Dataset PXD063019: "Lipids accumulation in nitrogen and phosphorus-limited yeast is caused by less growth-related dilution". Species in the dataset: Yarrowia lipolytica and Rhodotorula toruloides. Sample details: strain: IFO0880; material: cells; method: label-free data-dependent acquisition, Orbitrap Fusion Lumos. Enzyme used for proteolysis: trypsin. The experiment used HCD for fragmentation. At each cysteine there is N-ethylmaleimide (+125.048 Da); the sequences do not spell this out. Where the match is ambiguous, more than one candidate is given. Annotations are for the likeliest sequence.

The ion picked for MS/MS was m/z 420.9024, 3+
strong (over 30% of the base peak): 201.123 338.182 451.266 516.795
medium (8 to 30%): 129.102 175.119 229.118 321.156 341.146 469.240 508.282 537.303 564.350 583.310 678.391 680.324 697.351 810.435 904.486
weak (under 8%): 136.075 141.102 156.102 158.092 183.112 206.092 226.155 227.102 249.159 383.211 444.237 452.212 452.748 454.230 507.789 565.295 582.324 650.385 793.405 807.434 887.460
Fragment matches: 136.075 -> Y immonium; 158.092 -> y1-NH3; 175.119 -> y1; 201.123 -> a2; 226.155 -> internal KP; 227.102 -> internal PE; 229.118 -> b2; 321.156 -> y2-NH3; 338.182 -> y2; 341.146 -> internal PEN; 444.237 -> y7-NH3 2+; 451.266 -> y3; 452.748 -> y7 2+; 454.230 -> internal PENL; 469.240 -> internal KPEN; 507.789 -> y8-H2O 2+; 508.282 -> y8-NH3 2+; 516.795 -> y8 2+; 564.350 -> y4; 565.295 -> b5-H2O; 583.310 -> b5; 678.391 -> y5; 680.324 -> b6-NH3; 697.351 -> b6; 793.405 -> b7-NH3; 807.434 -> y6; 810.435 -> b7; 887.460 -> y7-NH3; 904.486 -> y7
Peptide: DIKPENLLYR - 75%; DLKPENILYR - 20%
I/L variants: identical fragment masses.
Precursor neutral mass: 1259.685 Da